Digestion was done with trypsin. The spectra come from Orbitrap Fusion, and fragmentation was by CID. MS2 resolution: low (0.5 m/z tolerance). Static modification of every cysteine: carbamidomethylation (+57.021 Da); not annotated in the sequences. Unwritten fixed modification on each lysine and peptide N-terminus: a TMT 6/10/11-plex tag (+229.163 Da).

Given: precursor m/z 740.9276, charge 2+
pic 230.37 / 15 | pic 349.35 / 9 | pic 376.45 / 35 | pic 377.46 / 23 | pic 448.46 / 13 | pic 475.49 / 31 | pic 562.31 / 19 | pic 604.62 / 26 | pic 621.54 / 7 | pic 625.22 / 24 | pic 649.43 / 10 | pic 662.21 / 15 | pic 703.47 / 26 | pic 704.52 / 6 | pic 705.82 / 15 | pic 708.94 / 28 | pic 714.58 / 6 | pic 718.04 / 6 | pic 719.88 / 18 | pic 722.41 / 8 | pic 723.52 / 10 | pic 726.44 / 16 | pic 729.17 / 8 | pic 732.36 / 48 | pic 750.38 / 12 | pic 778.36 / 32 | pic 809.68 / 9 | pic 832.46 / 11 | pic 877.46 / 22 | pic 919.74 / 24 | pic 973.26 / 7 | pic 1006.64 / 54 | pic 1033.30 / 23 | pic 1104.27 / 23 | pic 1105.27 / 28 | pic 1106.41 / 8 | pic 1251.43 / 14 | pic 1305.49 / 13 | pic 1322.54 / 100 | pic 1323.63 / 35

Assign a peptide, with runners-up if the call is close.
FANSEVEVK (confidence 0.99)

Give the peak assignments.
a1	349.35
y1	376.45
b2	448.46
y2	475.49
b3	562.31
y3	604.62
a4	621.54
b4	649.43
y4	703.47
y4 13C	704.52
parent-H2O(2+)	732.36
a5	750.38
b5	778.36
y5	832.46
b6	877.46
y6	919.74
b7	1006.64

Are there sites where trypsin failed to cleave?
Zero.

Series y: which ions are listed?
y1, y2, y3, y4, y5 and y6.

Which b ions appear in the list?
b2, b3, b4, b5, b6 and b7.